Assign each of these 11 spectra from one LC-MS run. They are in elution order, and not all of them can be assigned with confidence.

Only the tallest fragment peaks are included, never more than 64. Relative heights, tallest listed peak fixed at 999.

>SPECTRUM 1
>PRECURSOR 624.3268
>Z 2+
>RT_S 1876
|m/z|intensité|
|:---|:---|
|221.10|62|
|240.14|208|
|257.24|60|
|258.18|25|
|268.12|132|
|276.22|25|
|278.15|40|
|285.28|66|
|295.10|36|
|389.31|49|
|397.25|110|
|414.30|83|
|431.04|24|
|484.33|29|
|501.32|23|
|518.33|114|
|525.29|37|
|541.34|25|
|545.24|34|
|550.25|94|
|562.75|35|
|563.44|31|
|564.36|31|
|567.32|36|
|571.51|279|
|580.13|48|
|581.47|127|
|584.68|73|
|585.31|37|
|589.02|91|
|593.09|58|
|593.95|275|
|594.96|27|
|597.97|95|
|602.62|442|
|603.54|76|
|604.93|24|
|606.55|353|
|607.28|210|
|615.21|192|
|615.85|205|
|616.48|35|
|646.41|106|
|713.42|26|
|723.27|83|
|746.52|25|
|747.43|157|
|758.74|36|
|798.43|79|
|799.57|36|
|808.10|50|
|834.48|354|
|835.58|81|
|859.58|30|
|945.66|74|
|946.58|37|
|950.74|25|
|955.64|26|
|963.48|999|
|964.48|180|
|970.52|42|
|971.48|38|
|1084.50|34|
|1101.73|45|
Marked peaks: 276.22 is y2 | 389.31 is y3 | 518.33 is y4 | 646.41 is y5 | 747.43 is y6 | 834.48 is y7 | 963.48 is y8 | 285.28 is b2 | 414.30 is b3 | 859.58 is b7 | 1101.73 is b9 | 268.12 is b2-NH3 | 397.25 is b3-NH3 | 484.33 is b4-NH3 | 585.31 is b5-NH3 | 713.42 is b6-NH3 | 1084.50 is b9-NH3 | 257.24 is a2 | 615.21 is p-H2O(2+) | 835.58 is y7+i | 964.48 is y8+i
Ranking:
1) (carb)-KIESTQELEK, possible
2) K(carb)IESTQELEK, unlikely
The site of the modification is ambiguous.
Protein match: Thioredoxin-like protein YtpP (ytpP, O34357)
Residues: 3-12
Organism: Bacillus subtilis

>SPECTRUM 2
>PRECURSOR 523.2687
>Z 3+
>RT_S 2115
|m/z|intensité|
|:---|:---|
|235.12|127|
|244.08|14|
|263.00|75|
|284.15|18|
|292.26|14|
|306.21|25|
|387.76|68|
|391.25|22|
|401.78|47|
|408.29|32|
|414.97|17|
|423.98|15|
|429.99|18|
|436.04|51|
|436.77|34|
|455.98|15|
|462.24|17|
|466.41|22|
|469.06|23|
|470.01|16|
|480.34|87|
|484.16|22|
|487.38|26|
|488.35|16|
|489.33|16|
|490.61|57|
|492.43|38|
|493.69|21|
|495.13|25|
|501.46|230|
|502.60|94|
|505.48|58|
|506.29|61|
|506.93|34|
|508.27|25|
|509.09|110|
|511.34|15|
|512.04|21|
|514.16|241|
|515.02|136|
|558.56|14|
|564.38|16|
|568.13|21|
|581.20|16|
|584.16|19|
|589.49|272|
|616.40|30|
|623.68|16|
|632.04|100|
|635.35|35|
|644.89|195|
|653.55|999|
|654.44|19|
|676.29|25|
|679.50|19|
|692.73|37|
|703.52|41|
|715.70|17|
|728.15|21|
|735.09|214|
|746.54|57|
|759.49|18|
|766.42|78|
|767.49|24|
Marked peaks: 766.42 is y6 | 589.49 is y10(2+) | 653.55 is y11(2+) | 735.09 is y12(2+) | 391.25 is b3 | 703.52 is b6 | 401.78 is b7(2+) | 235.12 is a2 | 767.49 is y6+i
Ranking:
1) VYQGRVVSDK(carb)MDK, possible
2) VYQGRVVSDKMDK(carb), unlikely
The site of the modification is ambiguous.

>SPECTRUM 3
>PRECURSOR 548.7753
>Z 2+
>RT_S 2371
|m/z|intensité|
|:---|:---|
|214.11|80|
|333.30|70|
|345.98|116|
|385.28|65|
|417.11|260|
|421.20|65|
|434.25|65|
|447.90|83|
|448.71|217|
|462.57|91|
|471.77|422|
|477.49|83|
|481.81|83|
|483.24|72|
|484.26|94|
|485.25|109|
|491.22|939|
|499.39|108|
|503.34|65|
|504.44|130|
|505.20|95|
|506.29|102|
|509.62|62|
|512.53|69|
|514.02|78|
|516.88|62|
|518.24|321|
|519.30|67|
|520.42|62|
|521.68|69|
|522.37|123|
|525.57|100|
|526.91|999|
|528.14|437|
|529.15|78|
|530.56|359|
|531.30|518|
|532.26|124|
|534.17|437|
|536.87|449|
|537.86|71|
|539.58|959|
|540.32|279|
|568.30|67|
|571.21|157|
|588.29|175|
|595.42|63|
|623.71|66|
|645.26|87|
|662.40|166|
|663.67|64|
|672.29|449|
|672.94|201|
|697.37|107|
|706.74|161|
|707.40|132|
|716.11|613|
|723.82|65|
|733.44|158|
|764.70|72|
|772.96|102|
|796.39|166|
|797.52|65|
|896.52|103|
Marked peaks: 333.30 is y2 | 434.25 is y3 | 491.22 is y4 | 662.40 is y5 | 733.44 is y6 | 896.52 is y7 | 448.71 is y7(2+) | 484.26 is y8(2+) | 588.29 is b5-H2O | 417.11 is b4-H2O or y3-NH3 | 645.26 is b6-H2O or y5-NH3 | 539.58 is p-H2O(2+)
Ranking:
1) EAYAK(carb)GTWK, probable
Mass error: +1.0 ppm
Intensity explained: 27%
Protein match: Uncharacterized protein YxkC (yxkC, P94356)
Residues: 160-168
Organism: Bacillus subtilis

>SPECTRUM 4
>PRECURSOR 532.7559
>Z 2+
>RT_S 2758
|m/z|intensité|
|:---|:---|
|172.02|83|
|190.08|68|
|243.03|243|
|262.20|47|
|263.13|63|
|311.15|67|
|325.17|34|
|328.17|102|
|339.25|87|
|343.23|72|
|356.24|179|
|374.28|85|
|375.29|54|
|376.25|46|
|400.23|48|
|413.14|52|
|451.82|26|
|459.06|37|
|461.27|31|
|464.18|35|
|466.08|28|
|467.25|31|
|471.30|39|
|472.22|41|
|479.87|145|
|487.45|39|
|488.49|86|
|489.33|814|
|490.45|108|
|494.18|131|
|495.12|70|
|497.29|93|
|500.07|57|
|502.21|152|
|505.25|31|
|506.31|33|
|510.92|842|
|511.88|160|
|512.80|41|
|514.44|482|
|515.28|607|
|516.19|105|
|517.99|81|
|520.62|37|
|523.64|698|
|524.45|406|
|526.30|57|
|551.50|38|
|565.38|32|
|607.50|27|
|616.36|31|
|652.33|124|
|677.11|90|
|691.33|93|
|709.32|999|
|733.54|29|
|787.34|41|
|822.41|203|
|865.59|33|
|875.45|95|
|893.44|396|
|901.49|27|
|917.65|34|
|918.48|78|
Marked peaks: 464.18 is y4 | 565.38 is y5 | 652.33 is y6 | 709.32 is y7 | 822.41 is y8 | 893.44 is y9 | 172.02 is b1 | 243.03 is b2 | 356.24 is b3 | 413.14 is b4 | 787.34 is b8 | 918.48 is b9 | 691.33 is y7-H2O | 875.45 is y9-H2O | 339.25 is b3-NH3 | 328.17 is a3 | 472.22 is a5 | 523.64 is p-H2O(2+)
Ranking:
1) (carb)-QAIGSTDAMK, probable
Mass error: +0.4 ppm
Intensity explained: 39%
Protein match: Trigger factor (tig, P80698)
Residues: 399-408
Organism: Bacillus subtilis

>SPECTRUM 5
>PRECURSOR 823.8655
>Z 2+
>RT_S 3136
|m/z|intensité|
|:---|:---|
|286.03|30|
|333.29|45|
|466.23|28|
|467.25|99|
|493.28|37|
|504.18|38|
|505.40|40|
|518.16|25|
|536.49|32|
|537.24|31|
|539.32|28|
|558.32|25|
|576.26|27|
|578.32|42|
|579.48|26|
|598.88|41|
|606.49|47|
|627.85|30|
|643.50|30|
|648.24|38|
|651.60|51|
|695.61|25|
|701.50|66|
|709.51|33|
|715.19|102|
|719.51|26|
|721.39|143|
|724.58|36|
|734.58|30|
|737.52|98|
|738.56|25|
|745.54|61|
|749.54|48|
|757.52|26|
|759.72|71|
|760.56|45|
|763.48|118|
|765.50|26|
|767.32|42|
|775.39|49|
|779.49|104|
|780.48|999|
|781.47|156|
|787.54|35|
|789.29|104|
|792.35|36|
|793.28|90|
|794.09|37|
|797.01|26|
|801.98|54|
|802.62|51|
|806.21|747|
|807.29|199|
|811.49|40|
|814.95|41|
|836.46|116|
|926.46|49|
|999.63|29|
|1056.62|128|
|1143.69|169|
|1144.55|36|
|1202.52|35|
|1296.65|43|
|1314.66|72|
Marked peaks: 333.29 is y3 | 606.49 is y5 | 721.39 is y6 | 836.46 is y7 | 999.63 is y8 | 1056.62 is y9 | 1143.69 is y10 | 504.18 is b5 | 648.24 is b7 | 811.49 is b8 | 926.46 is b9 | 1314.66 is b12 | 715.19 is y13-H2O(2+) | 1296.65 is b12-H2O | 814.95 is p-H2O(2+) | 1144.55 is y10+i
Ranking:
1) ISSSESGYDN(deam)C(cam)ISVK, confident
Mass error: +1.4 ppm
Intensity explained: 22%
Protein match: D-3-phosphoglycerate dehydrogenase (serA, P35136)
Residues: 400-414
Organism: Bacillus subtilis

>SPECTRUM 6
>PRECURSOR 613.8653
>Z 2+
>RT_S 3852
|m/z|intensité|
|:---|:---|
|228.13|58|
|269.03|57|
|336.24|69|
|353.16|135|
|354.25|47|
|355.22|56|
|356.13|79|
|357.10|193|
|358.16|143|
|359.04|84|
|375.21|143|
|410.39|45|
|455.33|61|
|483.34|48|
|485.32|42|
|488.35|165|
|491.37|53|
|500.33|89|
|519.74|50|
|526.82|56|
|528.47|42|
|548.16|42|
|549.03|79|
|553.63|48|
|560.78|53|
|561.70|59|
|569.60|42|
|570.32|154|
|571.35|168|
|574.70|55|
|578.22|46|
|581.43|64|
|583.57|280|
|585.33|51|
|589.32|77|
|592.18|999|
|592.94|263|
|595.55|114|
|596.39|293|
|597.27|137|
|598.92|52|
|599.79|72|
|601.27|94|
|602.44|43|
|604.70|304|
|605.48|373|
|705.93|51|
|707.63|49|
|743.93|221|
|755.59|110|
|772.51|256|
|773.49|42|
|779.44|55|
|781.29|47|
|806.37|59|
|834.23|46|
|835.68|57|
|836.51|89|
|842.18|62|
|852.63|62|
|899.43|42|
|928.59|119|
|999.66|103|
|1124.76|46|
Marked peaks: 375.21 is y4 | 488.35 is y5 | 601.27 is y6 | 772.51 is y7 | 928.59 is y9 | 999.66 is y10 | 500.33 is y10(2+) | 228.13 is b2 | 356.13 is b4 | 455.33 is b5 | 852.63 is b8 | 604.70 is p-H2O(2+) | 602.44 is y6+i | 773.49 is y7+i
Ranking:
1) LNAGVK(carb)ILGNGK, probable
Mass error: +1.4 ppm
Intensity explained: 23%
Protein match: Large ribosomal subunit protein uL15 (rplO, P19946)
Residues: 105-116
Organism: Bacillus subtilis

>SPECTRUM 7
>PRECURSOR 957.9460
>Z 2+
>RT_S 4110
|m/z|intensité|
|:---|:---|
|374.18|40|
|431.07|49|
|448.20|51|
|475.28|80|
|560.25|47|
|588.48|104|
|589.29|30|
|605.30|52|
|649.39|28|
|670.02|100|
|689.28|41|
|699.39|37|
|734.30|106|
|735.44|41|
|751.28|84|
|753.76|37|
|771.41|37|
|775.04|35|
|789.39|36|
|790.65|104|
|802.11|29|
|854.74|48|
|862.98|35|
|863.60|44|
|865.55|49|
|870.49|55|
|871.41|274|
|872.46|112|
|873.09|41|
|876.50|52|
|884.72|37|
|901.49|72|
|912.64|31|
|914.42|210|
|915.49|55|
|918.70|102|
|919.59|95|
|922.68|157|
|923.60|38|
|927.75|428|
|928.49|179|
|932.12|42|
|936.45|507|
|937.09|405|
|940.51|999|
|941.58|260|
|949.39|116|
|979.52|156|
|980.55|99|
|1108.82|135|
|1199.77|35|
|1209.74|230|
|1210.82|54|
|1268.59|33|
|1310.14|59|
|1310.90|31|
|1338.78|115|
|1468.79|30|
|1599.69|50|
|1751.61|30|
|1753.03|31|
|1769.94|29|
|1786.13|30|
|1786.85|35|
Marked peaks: 374.18 is y3 | 475.28 is y4 | 588.48 is y5 | 751.28 is y6 | 865.55 is y7 | 922.68 is y8 | 979.52 is y9 | 1108.82 is y10 | 1209.74 is y11 | 1338.78 is y12 | 670.02 is y12(2+) | 448.20 is b3 | 936.45 is b7 | 431.07 is b3-NH3 | 560.25 is b4-NH3 | 689.28 is b5-NH3 | 789.39 is b6-H2O | 734.30 is y13(2+) or y6-NH3 | 589.29 is y5+i | 923.60 is y8+i | 980.55 is y9+i | 1210.82 is y11+i
Ranking:
1) (carb)-QFEEETEGGNYITARK, likely

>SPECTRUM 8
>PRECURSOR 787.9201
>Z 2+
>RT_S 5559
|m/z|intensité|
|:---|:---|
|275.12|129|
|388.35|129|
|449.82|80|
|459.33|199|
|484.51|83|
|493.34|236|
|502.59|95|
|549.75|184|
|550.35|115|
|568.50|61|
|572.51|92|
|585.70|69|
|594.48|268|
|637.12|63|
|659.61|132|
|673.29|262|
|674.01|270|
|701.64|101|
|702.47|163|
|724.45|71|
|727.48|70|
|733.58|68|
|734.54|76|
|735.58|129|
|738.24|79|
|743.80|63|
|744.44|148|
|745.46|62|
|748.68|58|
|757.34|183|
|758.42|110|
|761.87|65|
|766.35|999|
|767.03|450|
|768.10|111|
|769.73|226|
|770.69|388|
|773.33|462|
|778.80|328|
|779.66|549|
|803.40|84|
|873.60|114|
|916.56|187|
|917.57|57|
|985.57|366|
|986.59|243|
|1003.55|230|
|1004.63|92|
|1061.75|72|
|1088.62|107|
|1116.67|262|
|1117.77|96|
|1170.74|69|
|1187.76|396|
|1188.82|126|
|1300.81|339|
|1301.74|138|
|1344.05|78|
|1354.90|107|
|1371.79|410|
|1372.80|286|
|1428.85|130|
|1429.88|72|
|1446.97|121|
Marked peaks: 388.35 is y4 | 459.33 is y5 | 572.51 is y6 | 659.61 is y7 | 873.60 is y9 | 1061.75 is y11 | 738.24 is y15(2+) | 702.47 is b7 | 803.40 is b8 | 916.56 is b9 | 1003.55 is b10 | 1116.67 is b11 | 1187.76 is b12 | 594.48 is b12(2+) | 1300.81 is b13 | 1371.79 is b14 | 1428.85 is b15 | 985.57 is b10-H2O | 1170.74 is b12-NH3 | 1088.62 is a11 | 778.80 is p-H2O(2+) | 917.57 is b9+i | 1117.77 is b11+i | 1188.82 is b12+i | 1301.74 is b13+i | 1372.80 is b14+i | 1429.88 is b15+i
Ranking:
1) (carb)-GEGARGMTLSIALAGK, probable
Mass error: +0.6 ppm
Intensity explained: 42%
Protein match: Iron-sulfur cluster assembly protein SufB (sufB, O32162)
Residues: 306-321
Organism: Bacillus subtilis

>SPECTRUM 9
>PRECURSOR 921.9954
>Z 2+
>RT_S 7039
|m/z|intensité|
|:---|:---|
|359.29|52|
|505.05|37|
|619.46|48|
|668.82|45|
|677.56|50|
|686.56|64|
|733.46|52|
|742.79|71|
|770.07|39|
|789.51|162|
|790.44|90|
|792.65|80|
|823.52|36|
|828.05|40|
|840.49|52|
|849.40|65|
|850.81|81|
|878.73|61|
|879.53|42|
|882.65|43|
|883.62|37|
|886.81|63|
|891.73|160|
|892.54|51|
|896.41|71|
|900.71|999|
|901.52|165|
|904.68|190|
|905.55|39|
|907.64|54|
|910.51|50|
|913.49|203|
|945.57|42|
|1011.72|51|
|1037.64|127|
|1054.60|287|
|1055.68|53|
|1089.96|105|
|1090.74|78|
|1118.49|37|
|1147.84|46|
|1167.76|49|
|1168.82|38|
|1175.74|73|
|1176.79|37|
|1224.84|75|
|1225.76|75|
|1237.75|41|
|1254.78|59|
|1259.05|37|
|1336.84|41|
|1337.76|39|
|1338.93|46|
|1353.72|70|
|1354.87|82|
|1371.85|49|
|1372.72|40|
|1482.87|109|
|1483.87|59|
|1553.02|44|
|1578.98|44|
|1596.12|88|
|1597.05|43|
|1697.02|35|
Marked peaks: 789.51 is y7 | 904.68 is y8 | 1371.85 is y12 | 686.56 is y12(2+) | 792.65 is y14(2+) | 359.29 is b3 | 840.49 is b7 | 1054.60 is b9 | 1167.76 is b10 | 1254.78 is b11 | 1482.87 is b13 | 1596.12 is b14 | 1697.02 is b15 | 1354.87 is y12-NH3 | 823.52 is b7-NH3 | 1037.64 is b9-NH3 | 1237.75 is b11-NH3 | 1336.84 is b12-NH3 | 1578.98 is b14-NH3 | 790.44 is y7+i | 905.55 is y8+i | 1055.68 is b9+i | 1168.82 is b10+i | 1337.76 is b12-NH3+i | 1372.72 is y12+i | 1483.87 is b13+i | 1597.05 is b14+i
Ranking:
1) (carb)-SEVLPRDVDLSVELTK, likely

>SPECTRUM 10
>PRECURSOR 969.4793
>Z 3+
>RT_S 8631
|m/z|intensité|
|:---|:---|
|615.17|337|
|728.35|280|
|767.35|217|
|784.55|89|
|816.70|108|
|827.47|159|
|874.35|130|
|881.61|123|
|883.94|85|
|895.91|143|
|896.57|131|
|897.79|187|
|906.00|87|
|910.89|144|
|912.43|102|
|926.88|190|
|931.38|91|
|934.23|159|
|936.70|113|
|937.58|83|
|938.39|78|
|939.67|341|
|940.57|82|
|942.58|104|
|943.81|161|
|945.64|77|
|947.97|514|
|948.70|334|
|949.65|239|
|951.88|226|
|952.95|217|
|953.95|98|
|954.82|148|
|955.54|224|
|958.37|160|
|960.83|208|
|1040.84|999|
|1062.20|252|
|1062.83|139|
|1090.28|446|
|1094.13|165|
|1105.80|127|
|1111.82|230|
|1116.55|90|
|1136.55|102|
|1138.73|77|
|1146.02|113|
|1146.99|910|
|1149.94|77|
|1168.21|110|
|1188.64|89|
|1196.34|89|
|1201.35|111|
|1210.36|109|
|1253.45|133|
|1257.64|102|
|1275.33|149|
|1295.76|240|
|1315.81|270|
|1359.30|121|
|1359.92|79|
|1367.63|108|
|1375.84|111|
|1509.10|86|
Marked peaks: 767.35 is y15(2+) | 816.70 is y16(2+) | 874.35 is y17(2+) | 1040.84 is y20(2+) | 1090.28 is y21(2+) | 1146.99 is y22(2+) | 1196.34 is y23(2+) | 1253.45 is y24(2+) | 615.17 is b5 | 728.35 is b6 | 827.47 is b7 | 1116.55 is b21(2+) | 1188.64 is y11-NH3 | 1257.64 is b11-H2O
Ranking:
1) (carb)-NDENVLVFGEDVGVNGGVFRATEGLQK, unlikely

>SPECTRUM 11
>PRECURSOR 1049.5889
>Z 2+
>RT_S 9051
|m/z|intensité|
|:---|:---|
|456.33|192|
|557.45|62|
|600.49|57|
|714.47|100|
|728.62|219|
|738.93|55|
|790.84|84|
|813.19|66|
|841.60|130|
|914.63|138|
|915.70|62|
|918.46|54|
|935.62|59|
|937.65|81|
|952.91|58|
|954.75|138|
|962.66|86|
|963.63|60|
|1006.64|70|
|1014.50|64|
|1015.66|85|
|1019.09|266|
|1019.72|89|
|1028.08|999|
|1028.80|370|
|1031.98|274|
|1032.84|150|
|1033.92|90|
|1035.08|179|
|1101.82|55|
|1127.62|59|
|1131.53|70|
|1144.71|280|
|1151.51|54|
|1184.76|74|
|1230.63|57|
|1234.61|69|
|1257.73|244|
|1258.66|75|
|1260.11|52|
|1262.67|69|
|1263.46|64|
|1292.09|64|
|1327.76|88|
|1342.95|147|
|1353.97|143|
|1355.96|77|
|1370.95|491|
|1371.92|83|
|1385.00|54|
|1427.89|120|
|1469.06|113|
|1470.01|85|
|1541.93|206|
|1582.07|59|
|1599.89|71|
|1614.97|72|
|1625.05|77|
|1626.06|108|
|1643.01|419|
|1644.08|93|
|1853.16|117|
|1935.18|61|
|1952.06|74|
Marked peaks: 456.33 is y4 | 557.45 is y5 | 728.62 is y7 | 841.60 is y8 | 954.75 is y9 | 1184.76 is y11 | 1385.00 is y13 | 962.66 is y18(2+) | 600.49 is b5 | 714.47 is b6 | 914.63 is b8 | 1015.66 is b9 | 1144.71 is b10 | 1257.73 is b11 | 1370.95 is b12 | 1427.89 is b13 | 1541.93 is b14 | 1643.01 is b15 | 1853.16 is b17 | 1952.06 is b18 | 937.65 is y9-NH3 | 1127.62 is b10-NH3 | 1625.05 is b15-H2O | 1935.18 is b18-NH3 | 1614.97 is a15 | 915.70 is b8+i | 1258.66 is b11+i | 1371.92 is b12+i | 1644.08 is b15+i
Ranking:
1) (carb)-MVRVANSITELIGNTPIVK, probable
Mass error: +0.8 ppm
Intensity explained: 47%
Protein match: Cysteine synthase (cysK, P37887)
Residues: 1-19
Organism: Bacillus subtilis

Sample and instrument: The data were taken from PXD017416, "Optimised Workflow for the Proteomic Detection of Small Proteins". Biological source: Bacillus subtilis subsp. subtilis str. 168. Experimental condition: strain: 168 trp+; material: cells; extract: Lys-C digest; method: LTQ Orbitrap Elite, CID. Fragmentation by CID. MS2 resolution: low (0.5 m/z tolerance).